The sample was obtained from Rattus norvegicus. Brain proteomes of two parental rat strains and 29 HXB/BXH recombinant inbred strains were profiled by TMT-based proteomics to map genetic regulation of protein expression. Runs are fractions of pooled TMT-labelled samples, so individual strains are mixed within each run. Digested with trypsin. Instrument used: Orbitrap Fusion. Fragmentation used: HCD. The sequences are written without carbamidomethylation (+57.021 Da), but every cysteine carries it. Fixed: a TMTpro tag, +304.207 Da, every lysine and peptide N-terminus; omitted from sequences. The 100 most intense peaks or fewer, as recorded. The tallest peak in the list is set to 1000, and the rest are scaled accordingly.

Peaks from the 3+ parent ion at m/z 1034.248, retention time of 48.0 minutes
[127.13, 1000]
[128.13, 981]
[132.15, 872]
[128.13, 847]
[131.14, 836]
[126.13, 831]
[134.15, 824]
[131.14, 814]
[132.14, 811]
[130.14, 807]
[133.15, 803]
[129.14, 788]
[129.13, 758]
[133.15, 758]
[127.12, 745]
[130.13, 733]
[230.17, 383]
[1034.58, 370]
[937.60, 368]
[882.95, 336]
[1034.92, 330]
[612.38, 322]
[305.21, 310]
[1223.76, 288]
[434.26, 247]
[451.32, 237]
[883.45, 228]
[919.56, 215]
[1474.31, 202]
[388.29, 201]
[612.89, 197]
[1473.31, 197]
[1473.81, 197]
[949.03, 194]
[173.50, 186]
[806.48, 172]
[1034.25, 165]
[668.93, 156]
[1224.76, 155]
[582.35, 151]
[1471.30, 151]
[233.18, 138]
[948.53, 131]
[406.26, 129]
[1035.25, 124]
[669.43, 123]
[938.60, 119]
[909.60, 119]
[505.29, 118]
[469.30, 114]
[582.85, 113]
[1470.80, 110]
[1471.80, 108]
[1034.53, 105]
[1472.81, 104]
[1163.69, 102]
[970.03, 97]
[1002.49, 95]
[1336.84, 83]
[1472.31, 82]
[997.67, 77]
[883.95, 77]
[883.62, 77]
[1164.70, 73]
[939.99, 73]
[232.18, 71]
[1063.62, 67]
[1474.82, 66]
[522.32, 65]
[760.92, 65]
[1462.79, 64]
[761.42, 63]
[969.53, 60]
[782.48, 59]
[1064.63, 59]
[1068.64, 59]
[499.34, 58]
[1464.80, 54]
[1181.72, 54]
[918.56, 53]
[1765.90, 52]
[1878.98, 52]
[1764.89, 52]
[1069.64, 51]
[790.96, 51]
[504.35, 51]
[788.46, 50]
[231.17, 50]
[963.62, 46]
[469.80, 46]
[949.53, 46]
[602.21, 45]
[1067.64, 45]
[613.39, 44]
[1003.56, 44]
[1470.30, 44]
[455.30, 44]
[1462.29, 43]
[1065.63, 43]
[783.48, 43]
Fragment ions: y1 +K (451.32) | y2 +K (883.62) | y3 +N (997.67) | y3++ (499.34) | y5 +PE (1223.76) | y5++ (612.38) | y6 +L (1336.84) | y6++ (668.93) | y8++ +ED (790.96) | y11++ +PME (969.53) | b1 +E (434.26) | b2 +A (505.29) | b3 +K (937.60) | b3++ (469.30) | b5 +PE (1163.69) | b5++ (582.35) | b8++ +PME (760.92) | b10 +ED (1764.89) | b10++ (882.95) | a1 (406.26) | a3 (909.60) | prec+++ (1034.25) | internal AK (504.35) | internal PMEED (602.21) | whole tag (305.21) | reporter (126.13) | reporter (127.12) | reporter (127.13) | reporter (128.13) | reporter (128.13) | reporter (129.13) | reporter (129.14) | reporter (130.13) | reporter (130.14) | reporter (131.14) | reporter (131.14) | reporter (132.14) | reporter (132.15) | reporter (133.15) | reporter (133.15) | reporter (134.15) | b3++ iso1 (469.80) | b5++ iso1 (582.85) | y5++ iso1 (612.89) | y5++ iso2 (613.39) | y6++ iso1 (669.43) | b8++ iso1 (761.42) | b10++ iso1 (883.45) | b10++ iso2 (883.95) | b3 iso1 (938.60) | y11++ iso1 (970.03) | prec+++ iso1 (1034.58) | prec+++ iso2 (1034.92) | prec+++ iso3 (1035.25) | b5 iso1 (1164.70) | y5 iso1 (1224.76) | b10 iso1 (1765.90)
Leading candidate: EAKPEPMEEDLPENKK, probability 0.99
Elemental formula: C112[13C]28H230N24[15N]8O42S
Matched intensity: 82%
Bond coverage: 10 of 15
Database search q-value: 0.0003
Taxon: Rattus norvegicus
Stretches of unproven order: P4-E5, P6-E8, E9-D10, P12-E13